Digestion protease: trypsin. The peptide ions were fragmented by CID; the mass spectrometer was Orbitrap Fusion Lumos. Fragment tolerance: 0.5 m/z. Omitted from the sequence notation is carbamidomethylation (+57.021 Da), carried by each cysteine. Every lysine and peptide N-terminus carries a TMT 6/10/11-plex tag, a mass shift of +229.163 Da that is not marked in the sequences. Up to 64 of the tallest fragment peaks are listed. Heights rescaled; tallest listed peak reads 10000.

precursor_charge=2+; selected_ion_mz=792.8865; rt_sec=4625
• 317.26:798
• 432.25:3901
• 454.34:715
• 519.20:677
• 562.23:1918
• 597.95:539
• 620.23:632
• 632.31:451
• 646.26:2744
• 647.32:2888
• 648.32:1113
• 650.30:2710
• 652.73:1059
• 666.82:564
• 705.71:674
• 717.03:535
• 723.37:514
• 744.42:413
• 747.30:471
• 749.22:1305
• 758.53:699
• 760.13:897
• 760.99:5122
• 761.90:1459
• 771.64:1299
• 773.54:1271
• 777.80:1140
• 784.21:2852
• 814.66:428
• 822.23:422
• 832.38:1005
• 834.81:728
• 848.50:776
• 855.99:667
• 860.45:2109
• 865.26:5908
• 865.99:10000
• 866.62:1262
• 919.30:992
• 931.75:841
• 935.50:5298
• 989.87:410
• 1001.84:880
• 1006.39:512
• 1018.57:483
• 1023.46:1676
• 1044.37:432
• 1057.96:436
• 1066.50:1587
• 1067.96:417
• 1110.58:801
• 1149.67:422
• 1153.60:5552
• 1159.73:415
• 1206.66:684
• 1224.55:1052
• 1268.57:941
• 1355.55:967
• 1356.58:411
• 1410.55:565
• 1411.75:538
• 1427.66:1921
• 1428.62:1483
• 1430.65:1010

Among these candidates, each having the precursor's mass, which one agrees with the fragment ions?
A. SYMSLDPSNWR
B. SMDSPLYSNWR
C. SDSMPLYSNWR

Answer: C, SDSMPLYSNWR. The counts of b and y ions that match are 7 for A, 11 for B and 15 for C.

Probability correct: 99%
Peaks accounted for:
y4	562.23
y7	935.50
y8	1066.50
y9	1153.60
y10	1268.57
b1	317.26
b2	432.25
b3	519.20
b4	650.30
b5	747.30
b6	860.45
b7	1023.46
b8	1110.58
b9	1224.55
b10	1410.55
b4-H2O	632.31
b9-H2O	1206.66
p-H2O²⁺	784.21